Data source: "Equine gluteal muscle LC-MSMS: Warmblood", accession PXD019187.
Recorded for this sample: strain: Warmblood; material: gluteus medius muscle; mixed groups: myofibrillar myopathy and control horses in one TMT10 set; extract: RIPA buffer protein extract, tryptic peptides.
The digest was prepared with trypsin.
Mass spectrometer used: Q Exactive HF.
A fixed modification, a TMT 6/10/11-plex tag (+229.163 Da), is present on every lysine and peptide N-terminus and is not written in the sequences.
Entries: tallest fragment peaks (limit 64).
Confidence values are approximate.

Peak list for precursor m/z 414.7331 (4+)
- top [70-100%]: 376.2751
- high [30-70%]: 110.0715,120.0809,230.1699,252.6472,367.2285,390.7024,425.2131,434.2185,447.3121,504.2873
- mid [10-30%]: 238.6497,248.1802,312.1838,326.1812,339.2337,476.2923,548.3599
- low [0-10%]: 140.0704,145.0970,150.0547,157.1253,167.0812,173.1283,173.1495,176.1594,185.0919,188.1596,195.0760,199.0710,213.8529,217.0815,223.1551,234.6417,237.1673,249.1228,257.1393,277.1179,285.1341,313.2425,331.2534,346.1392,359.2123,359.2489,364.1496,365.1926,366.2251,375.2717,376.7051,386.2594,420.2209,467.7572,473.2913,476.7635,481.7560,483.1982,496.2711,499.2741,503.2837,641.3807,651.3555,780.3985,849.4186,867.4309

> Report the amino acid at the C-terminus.
Residue: lysine (K).

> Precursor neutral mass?
The value is 1654.903 Da, the product of (m/z − 1.00728) and 4.

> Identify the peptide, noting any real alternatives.
HHFESLQTAK (99%)

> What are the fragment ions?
{"y1": 376.2751, "y2": 447.3121, "y3": 548.3599, "b1": 367.2285, "b2": 504.2873, "b2++": 252.6472, "b3": 651.3555, "b3++": 326.1812, "b4": 780.3985, "b4++": 390.7024, "b5": 867.4309, "b5++": 434.2185, "y1-NH3": 359.2489, "b5-H2O": 849.4186, "b5-H2O++": 425.2131, "b6-H2O++": 481.7560, "a1": 339.2337, "a2": 476.2923, "internal ES-H2O": 199.0710, "internal ES": 217.0815, "internal FE-CO": 249.1228, "internal HF-CO": 257.1393, "internal FE": 277.1179, "internal HF": 285.1341, "internal FES-H2O": 346.1392, "internal FES": 364.1496, "imm H": 110.0715, "imm F": 120.0809, "cleaved tag": 230.1699}

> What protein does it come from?
Myc box-dependent-interacting protein 1 (BIN1, A0A3Q2KPL5), residues 155 to 164.